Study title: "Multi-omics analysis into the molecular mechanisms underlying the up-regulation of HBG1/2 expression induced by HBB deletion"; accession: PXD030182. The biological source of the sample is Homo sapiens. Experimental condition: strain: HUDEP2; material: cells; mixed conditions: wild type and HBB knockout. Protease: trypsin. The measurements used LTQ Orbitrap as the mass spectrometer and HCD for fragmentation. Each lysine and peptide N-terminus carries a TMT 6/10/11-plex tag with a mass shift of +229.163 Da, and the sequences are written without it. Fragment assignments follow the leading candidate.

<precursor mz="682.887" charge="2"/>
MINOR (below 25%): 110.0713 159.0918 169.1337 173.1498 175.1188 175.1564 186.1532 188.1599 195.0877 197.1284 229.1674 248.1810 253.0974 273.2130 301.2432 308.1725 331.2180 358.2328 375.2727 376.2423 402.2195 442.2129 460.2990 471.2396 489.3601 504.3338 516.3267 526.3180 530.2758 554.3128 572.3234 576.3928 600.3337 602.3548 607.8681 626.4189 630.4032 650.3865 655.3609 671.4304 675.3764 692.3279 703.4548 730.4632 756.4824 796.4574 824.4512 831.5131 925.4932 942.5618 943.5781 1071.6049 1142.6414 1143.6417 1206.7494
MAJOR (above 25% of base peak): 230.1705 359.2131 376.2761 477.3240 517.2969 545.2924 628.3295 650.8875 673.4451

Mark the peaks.
376.2761 → y(1)
477.3240 → y(2)
576.3928 → y(3)
673.4451 → y(4)
359.2131 → b(1)
545.2924 → b(2)
692.3279 → b(3)
460.2990 → y(2)-NH3
756.4824 → y(5)-CH4SO
942.5618 → y(6)-CH4SO
628.3295 → b(3)-CH4SO
824.4512 → b(5)-CH4SO
925.4932 → b(6)-CH4SO
331.2180 → a(1)
517.2969 → a(2)
650.8875 → precursor-CH4SO 2+
159.0918 → immonium W
230.1705 → tag ion

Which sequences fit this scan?
1. EWM[Oxidation]PVTK | 99%